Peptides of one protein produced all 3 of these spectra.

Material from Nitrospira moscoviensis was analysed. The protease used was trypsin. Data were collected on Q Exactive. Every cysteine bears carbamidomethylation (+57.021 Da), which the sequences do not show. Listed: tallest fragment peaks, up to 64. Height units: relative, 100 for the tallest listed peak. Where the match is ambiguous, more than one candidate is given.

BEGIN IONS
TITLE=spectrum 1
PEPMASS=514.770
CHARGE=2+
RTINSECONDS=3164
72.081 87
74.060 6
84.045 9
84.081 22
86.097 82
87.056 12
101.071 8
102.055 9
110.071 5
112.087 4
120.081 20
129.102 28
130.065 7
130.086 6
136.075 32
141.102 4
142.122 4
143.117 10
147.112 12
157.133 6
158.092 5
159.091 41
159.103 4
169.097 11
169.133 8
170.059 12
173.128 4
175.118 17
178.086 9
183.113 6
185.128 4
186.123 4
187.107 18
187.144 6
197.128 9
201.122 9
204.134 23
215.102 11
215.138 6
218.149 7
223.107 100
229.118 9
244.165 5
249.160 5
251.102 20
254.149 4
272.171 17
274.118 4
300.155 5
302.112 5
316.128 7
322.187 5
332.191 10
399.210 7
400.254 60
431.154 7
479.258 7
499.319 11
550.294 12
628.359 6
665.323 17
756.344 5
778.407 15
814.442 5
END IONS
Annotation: {"y1": 147.112, "y2": 204.134, "y4": 400.254, "y5": 499.319, "y6": 628.359, "y7": 814.442, "b2": 215.102, "y1-H2O": 129.102, "y1-NH3": 130.086, "y2-H2O": 186.123, "y7-NH3^2+": 399.210, "a2": 187.107, "PVG internal": 254.149, "DWE internal": 431.154, "imm V": 72.081, "imm E-H2O": 84.045, "imm K-NH3": 84.081, "imm E": 102.055, "imm W": 159.091}
Top candidate: VDWEVPVGK (99%)
Looks chimeric with: SYLDAFNAK (2+), giving y2 218.149, b2 251.102, y3 332.191, y4 479.258, y5 550.294, y6 665.323, y7 778.407

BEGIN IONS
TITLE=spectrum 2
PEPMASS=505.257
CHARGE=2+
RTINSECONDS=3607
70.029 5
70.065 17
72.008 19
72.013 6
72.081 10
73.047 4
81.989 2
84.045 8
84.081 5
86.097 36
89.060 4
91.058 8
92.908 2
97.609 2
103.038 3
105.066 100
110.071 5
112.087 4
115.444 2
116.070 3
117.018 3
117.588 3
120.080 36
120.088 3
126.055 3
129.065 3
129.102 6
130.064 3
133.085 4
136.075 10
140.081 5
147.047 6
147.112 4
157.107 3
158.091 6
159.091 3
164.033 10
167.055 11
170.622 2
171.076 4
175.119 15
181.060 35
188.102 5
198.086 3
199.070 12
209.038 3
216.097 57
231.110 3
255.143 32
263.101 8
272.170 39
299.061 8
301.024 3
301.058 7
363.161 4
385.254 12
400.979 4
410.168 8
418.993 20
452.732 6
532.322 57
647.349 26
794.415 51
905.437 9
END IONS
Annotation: {"y1": 175.119, "y2": 272.170, "y3": 385.254, "y4": 532.322, "y5": 647.349, "y6": 794.415, "b2": 216.097, "b3": 363.161, "y1-H2O": 157.107, "y1-NH3": 158.091, "y2-NH3": 255.143, "y7-H2O^2+": 452.732, "b2-H2O": 198.086, "b2-NH3": 199.070, "a2": 188.102, "FD internal": 263.101, "FDF internal": 410.168, "imm P": 70.065, "imm Q-NH3": 84.045, "imm L/I": 86.097, "imm R-NH3": 112.087, "imm F": 120.080}
Top candidate: SQFDFIPR (99%)

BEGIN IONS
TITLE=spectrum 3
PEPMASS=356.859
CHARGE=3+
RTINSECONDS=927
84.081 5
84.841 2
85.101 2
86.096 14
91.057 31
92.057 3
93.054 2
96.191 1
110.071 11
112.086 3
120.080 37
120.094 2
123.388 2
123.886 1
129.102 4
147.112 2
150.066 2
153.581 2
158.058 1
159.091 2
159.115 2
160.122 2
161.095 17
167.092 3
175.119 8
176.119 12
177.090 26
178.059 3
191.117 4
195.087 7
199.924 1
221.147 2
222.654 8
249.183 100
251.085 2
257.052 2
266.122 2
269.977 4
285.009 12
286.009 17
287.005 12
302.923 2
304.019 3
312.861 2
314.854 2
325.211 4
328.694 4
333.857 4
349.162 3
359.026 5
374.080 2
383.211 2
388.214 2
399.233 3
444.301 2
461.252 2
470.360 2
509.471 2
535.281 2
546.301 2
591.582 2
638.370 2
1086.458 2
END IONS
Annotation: {"y1": 175.119, "y3": 444.301, "y3^2+": 222.654, "y5^2+": 328.694, "y8^2+": 461.252, "y5-H2O": 638.370, "y6-H2O^2+": 388.214, "a2": 191.117, "AGH internal": 266.122, "imm L/I": 86.096, "imm H": 110.071, "imm R-NH3": 112.086, "imm F": 120.080}
Top candidate: FAGHPDLRR (90%)

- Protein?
  NADH-quinone oxidoreductase, subunits C and D (nuoCD, A0A0K2G8R0).

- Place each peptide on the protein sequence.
  FAGHPDLRR (123-131), SQFDFIPR (157-164), VDWEVPVGK (434-442).

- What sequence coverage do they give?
  26/583 residues (4%).